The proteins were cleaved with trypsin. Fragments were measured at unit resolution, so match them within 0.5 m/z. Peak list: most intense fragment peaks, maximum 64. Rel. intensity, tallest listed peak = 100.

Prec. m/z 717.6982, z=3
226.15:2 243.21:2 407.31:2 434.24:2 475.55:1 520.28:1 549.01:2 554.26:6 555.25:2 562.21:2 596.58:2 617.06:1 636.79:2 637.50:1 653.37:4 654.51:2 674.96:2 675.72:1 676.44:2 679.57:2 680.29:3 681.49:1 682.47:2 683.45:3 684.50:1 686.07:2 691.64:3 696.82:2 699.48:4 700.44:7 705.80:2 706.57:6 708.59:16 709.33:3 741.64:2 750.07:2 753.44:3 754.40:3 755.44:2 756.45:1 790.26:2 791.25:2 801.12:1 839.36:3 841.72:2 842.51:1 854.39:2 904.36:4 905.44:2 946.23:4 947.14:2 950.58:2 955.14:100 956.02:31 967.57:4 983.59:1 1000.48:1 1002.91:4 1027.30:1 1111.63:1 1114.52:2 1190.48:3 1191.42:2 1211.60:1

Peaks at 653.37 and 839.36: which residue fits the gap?
They sit 185.99 apart, and that matches tryptophan (W) (residue mass 186.08).

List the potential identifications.
NKPESLATVDEQWVAQHAK - 0.99

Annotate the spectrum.
549.01  y9^2
554.26  y5
555.25  y5+i
653.37  y6
654.51  y6+i
706.57  y12^2
750.07  b13^2
839.36  y7
955.14  y17^2
1002.91  b18^2

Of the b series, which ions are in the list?
b13 and b18.

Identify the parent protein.
Odr-4-like protein (A0A8W8JQA0), residues 70 to 88; number of other genes with the same peptide: 1.